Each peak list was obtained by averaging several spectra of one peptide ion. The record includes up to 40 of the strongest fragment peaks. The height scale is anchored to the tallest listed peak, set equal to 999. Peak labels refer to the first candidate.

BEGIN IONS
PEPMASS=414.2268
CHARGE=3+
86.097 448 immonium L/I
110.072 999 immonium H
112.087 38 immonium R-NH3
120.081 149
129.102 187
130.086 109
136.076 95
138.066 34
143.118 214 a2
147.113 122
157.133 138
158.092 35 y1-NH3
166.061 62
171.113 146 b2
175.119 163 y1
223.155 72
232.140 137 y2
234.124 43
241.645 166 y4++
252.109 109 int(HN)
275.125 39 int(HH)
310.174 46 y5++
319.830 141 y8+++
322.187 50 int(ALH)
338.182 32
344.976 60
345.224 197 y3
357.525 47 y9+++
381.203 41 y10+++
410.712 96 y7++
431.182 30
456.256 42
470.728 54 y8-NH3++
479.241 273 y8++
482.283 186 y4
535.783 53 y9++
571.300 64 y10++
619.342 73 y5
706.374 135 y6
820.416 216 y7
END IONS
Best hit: VALHNSHHIGR
How sure: 99%
Mods: none
Monoisotopic mass: 1239.6585 Da
Bonds covered: 10 of 10
From protein: Hydroxycarboxylate dehydrogenase B (hcxB, P30178)
Protein positions: 113-123

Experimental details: The sample under study is from Escherichia coli. For these spectra the fragmentation method was HCD.